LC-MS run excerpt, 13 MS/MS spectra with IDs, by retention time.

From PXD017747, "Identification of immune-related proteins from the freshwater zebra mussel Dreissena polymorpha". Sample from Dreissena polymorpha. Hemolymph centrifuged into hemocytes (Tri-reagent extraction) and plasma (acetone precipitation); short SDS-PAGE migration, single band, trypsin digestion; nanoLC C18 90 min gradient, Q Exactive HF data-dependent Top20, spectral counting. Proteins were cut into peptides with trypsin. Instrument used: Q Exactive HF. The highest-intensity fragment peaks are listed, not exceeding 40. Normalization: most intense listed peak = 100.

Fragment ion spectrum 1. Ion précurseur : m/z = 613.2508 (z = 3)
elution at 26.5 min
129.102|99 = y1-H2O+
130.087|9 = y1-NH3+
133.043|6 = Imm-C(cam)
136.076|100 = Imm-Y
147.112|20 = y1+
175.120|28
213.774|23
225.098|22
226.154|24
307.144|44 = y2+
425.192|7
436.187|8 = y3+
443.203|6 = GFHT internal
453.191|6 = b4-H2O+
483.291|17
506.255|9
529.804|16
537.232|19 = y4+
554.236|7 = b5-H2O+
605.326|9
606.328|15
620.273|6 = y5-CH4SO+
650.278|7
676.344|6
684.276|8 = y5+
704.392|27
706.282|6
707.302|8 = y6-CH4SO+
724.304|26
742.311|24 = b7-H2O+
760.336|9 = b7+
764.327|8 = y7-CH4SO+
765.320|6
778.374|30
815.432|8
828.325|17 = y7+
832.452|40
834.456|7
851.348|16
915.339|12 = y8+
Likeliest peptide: EGFHTTSYSGSM(+15.99)TEC(+57.02)K - 0.99
Modified residues: oxidation on M12 and carbamidomethylation on C15 | Chemical formula: C75H112N20O30S2 | Calculated mass: 1836.7295 Da | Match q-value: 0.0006 | From protein: Sushi, von Willebrand factor type A, EGF and pentraxin domain-containing protein 1 (DPMN_153624, A0A9D4J685) | Protein's organism: Dreissena polymorpha | Order not fixed by the main ion series: E1-S7, G10-S11

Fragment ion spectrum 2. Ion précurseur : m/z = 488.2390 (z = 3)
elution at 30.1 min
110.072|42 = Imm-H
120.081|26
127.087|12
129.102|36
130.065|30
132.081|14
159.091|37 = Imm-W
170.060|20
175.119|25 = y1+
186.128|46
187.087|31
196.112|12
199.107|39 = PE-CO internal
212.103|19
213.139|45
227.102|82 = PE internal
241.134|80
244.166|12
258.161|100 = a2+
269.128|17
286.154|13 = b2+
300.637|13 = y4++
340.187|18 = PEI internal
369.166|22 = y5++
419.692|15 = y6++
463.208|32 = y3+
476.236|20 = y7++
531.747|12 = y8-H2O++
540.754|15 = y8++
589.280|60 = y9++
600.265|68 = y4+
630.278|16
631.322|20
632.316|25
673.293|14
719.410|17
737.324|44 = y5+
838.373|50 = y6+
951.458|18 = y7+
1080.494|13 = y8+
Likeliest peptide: WVPEITHHC(+57.02)QR - 0.99
Modified residues: carbamidomethylation on C9 | Chemical formula: C64H95N21O17S | Calculated mass: 1461.6936 Da | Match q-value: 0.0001 | From protein: Small monomeric GTPase (DPMN_128980, A0A9D4H4Y2) | Protein's organism: Dreissena polymorpha | Order not fixed by the main ion series: W1-V2, C9-Q10

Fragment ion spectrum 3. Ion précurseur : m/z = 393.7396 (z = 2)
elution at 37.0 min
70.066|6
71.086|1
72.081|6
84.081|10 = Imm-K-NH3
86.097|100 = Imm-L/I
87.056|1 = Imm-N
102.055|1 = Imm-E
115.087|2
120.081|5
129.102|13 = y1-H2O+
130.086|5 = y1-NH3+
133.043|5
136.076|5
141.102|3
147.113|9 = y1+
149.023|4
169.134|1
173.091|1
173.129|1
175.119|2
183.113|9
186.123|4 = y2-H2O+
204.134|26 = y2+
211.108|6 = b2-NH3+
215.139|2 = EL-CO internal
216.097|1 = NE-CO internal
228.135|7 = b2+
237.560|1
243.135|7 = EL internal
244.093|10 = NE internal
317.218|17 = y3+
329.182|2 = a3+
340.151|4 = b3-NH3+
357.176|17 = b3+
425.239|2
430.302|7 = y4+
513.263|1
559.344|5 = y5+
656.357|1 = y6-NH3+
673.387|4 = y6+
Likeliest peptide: LNELIGK - 0.99
Modified residues: none | Chemical formula: C35H63N9O11 | Calculated mass: 785.4647 Da | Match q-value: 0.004 | Order not fixed by the main ion series: none

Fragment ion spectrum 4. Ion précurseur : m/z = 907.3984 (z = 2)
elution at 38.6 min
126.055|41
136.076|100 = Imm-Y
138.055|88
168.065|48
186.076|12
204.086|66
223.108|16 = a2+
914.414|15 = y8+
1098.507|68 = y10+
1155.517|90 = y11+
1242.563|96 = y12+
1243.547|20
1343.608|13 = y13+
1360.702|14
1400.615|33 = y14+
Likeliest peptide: YSYGTSGPSTTETSGYR - 0.90
Modified residues: none | Chemical formula: C77H112N20O31 | Calculated mass: 1812.7802 Da | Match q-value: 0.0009 | From protein: Alpha-macroglobulin receptor-binding domain-containing protein (DPMN_178359, A0A9D4EEW2) | Protein's organism: Dreissena polymorpha | Order not fixed by the main ion series: Y1-Y3, P8-S9, T10-R17

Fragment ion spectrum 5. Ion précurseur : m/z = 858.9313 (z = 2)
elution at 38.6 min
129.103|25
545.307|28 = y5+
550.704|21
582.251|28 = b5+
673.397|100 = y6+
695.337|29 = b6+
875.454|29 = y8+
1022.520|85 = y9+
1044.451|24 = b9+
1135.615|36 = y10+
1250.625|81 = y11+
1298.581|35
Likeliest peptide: VTEHDLFSDKPSSVR - 0.90
Modified residues: none | Chemical formula: C74H117N21O26 | Calculated mass: 1715.8479 Da | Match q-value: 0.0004 | From protein: Macroglobulin domain-containing protein (DPMN_022705, A0A9D4SCJ8) | Protein's organism: Dreissena polymorpha | Order not fixed by the main ion series: V1-H4, S8-D9, P11-R15

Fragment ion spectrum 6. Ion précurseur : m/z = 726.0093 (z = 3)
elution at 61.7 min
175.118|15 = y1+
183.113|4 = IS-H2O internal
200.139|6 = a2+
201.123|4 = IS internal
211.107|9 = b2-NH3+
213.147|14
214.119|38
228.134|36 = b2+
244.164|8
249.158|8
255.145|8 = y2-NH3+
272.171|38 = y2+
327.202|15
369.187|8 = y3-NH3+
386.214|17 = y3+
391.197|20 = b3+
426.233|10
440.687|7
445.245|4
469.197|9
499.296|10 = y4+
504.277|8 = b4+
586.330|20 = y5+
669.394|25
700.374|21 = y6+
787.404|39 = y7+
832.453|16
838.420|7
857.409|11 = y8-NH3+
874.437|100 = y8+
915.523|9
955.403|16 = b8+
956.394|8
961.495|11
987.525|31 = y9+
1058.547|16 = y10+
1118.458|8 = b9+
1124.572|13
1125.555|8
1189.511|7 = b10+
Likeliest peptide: VQYIC(+57.02)M(+15.99)SGYAISSNSLNPR - 0.99
Modified residues: carbamidomethylation on C5 and oxidation on M6 | Chemical formula: C92H146N26O31S2 | Calculated mass: 2175.0089 Da | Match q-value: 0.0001 | From protein: Sushi, von Willebrand factor type A, EGF and pentraxin domain-containing protein 1 (DPMN_082738, A0A9D3Y9T2) | Protein's organism: Dreissena polymorpha | Order not fixed by the main ion series: V1-Q2, C5-G8

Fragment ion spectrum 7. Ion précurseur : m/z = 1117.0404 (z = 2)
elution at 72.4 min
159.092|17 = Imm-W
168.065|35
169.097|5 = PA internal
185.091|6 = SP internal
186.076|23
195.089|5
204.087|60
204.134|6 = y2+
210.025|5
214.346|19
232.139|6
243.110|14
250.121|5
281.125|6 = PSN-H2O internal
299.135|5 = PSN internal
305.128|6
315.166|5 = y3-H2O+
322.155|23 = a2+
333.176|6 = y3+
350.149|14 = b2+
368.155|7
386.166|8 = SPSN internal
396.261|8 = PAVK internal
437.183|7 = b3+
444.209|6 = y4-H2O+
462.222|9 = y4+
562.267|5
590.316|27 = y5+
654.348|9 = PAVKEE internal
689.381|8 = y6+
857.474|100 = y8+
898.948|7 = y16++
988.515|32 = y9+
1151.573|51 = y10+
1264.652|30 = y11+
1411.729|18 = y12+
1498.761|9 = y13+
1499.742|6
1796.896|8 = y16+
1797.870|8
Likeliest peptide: WYSPSNSFIYMPAVKEEGK - 0.99
Modified residues: none | Chemical formula: C104H149N23O30S | Calculated mass: 2232.0561 Da | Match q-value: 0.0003 | From protein: Alpha-2-macroglobulin (DPMN_107739, A0A9D4K7I7) | Protein's organism: Dreissena polymorpha | Order not fixed by the main ion series: W1-Y2, P4-N6, P12-A13, G18-K19

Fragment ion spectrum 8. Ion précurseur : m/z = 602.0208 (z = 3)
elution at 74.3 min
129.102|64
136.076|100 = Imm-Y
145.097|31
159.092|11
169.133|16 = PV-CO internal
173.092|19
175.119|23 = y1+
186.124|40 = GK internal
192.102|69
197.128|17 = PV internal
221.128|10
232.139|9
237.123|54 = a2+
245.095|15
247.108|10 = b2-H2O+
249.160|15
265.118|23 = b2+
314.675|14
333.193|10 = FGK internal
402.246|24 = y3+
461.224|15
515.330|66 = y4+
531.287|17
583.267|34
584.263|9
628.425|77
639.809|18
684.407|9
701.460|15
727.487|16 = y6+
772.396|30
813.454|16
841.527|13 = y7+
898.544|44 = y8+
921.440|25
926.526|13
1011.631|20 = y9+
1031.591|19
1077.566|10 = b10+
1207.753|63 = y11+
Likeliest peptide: YTFGKPVIGNVLLQVR - 0.99
Modified residues: none | Chemical formula: C85H138N22O21 | Calculated mass: 1803.0407 Da | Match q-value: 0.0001 | From protein: Uncharacterized protein (DPMN_108715, A0A9D4K9F4) | Protein's organism: Dreissena polymorpha | Order not fixed by the main ion series: Y1-T2, F3-K5, P6-V7, V11-L12, Q14-V15

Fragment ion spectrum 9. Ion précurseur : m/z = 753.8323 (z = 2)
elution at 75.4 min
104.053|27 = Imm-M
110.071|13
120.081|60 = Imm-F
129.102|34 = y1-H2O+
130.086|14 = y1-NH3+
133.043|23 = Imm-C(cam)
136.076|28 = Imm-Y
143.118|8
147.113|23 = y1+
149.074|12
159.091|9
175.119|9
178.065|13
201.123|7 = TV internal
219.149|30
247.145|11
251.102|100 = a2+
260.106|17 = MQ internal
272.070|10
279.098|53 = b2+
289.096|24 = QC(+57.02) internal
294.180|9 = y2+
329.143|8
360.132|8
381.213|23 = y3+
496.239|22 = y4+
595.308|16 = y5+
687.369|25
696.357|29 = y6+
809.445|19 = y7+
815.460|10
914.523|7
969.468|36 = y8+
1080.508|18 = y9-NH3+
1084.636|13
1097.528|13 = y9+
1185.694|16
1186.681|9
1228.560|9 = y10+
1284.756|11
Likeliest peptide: DYMQC(+57.02)LTVDSFK - 0.99
Modified residues: carbamidomethylation on C5 | Chemical formula: C65H99N15O22S2 | Calculated mass: 1505.6531 Da | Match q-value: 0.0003 | From protein: C3/C5 convertase (DPMN_149288, A0A9D4FB33) | Protein's organism: Dreissena polymorpha | Order not fixed by the main ion series: D1-Y2

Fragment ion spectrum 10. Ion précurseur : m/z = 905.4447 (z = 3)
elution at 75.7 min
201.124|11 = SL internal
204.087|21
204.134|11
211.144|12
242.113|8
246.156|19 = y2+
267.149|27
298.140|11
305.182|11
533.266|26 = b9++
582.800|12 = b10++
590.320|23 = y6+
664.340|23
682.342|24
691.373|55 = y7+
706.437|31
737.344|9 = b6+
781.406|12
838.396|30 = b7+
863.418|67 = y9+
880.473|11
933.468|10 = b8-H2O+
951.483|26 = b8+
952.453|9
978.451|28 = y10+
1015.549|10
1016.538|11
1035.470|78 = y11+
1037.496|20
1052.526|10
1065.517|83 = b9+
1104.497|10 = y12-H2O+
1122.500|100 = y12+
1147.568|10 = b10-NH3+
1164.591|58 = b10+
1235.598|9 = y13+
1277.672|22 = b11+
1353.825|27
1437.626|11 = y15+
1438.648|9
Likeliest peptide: LLEHEDTLNVLDSLSGDGDTGSTVAR - 0.99
Modified residues: none | Chemical formula: C112H184N32O46 | Calculated mass: 2713.3042 Da | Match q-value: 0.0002 | From protein: Triokinase/FMN cyclase (DPMN_087495, A0A9D4QWY6) | Protein's organism: Dreissena polymorpha | Order not fixed by the main ion series: L1-D6, D12-S13, G18-D19, G21-V24, A25-R26

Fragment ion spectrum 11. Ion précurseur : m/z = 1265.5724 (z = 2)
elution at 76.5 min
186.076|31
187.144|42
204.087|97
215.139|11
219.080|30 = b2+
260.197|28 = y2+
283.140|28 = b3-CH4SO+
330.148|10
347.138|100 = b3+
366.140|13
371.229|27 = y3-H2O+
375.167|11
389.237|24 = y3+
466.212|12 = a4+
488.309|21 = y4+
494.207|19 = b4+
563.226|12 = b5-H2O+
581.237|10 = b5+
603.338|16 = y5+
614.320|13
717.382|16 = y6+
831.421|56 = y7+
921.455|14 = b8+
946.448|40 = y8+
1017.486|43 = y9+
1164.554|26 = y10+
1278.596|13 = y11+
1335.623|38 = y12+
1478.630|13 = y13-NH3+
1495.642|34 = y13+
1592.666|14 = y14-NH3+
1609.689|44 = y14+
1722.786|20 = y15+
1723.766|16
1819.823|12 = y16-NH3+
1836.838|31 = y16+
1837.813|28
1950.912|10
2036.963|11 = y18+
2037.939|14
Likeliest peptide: M(+15.99)AQFSLNLNC(+57.02)GNFADNNDVELK - 0.99
Modified residues: oxidation on M1 and carbamidomethylation on C10 | Chemical formula: C106H164N30O38S2 | Calculated mass: 2529.1264 Da | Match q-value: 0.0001 | From protein: Reelin (DPMN_004902, A0A9D4RW06) | Protein's organism: Dreissena polymorpha | Order not fixed by the main ion series: M1-A2, L21-K22

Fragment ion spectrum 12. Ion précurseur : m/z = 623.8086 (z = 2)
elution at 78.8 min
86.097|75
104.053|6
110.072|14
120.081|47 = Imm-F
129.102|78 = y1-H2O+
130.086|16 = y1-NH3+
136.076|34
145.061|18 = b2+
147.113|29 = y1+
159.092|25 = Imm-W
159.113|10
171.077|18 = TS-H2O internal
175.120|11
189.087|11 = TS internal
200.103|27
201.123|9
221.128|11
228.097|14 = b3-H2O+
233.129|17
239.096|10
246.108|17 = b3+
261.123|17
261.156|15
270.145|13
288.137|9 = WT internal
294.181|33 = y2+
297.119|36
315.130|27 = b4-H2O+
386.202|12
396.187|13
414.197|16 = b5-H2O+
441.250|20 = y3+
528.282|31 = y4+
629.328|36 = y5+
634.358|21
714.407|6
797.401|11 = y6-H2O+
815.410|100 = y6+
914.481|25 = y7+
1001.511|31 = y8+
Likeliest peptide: SGTSVWTSFFK - 0.99
Modified residues: none | Chemical formula: C59H83N13O17 | Calculated mass: 1245.6030 Da | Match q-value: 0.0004 | From protein: Sema domain-containing protein (DPMN_116487, A0A9D4KPX3) | Protein's organism: Dreissena polymorpha | Order not fixed by the main ion series: S1-G2

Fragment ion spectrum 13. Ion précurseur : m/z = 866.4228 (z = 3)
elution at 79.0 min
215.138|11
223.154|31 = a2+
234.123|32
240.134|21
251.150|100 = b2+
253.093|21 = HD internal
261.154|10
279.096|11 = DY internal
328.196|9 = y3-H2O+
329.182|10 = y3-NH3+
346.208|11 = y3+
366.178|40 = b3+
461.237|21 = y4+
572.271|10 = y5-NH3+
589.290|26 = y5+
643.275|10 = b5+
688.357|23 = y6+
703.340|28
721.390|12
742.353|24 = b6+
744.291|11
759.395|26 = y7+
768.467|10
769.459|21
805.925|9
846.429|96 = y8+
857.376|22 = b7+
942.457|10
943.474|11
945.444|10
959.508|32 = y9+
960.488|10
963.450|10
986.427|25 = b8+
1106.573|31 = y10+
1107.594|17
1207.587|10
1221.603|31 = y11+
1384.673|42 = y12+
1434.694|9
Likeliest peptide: LHDYNVDEKVYDFLSAVQDQAK - 0.99
Modified residues: none | Chemical formula: C116H173N29O39 | Calculated mass: 2596.2445 Da | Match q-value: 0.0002 | From protein: alpha-mannosidase (DPMN_035724, A0A9D4M9P2) | Protein's organism: Dreissena polymorpha | Order not fixed by the main ion series: L1-H2, Y4-N5, K9-V10, Q20-K22